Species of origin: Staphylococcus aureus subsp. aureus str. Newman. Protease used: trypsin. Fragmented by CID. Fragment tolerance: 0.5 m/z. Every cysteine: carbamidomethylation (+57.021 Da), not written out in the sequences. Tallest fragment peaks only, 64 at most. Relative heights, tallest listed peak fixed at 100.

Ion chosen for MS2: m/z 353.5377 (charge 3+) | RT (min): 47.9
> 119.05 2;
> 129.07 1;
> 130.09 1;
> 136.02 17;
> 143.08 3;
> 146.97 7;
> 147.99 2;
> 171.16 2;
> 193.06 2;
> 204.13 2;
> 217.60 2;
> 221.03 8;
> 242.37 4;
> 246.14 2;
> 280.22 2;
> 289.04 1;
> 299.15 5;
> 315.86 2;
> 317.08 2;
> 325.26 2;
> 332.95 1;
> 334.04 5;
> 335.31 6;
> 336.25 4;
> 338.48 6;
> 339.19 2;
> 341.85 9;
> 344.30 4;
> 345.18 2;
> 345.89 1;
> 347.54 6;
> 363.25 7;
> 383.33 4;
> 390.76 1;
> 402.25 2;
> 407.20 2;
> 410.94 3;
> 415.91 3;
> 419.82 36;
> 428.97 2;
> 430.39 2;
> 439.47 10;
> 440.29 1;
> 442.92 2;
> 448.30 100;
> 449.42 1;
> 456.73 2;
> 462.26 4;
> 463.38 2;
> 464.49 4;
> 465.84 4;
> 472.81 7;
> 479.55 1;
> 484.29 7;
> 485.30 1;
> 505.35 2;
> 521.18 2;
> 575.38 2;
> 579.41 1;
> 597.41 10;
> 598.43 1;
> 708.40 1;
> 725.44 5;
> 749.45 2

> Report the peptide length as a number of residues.
Residues: 9.

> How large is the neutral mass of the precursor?
1057.591 Da [(m/z − 1.00728) × 3].

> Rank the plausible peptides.
1. YGIQLTHVK	confident

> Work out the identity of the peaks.
136.02  imm(Y)
221.03  b2
246.14  y2
363.25  y6^2
383.33  y3
419.82  y7^2
439.47  y8-H2O^2
448.30  y8^2
462.26  b4
463.38  b4 13C
484.29  y4
485.30  y4 13C
575.38  b5
597.41  y5
598.43  y5 13C
725.44  y6

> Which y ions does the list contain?
y2, y3, y4, y5, y6, y7 and y8.

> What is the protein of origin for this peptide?
Coproporphyrin III ferrochelatase (cpfC, P64124), residues 135 to 143.

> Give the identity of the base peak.
Peak at m/z 448.30, assigned y8^2: the last 8 residues (GIQLTHVK), charge 2+.

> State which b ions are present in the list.
b2, b4 and b5.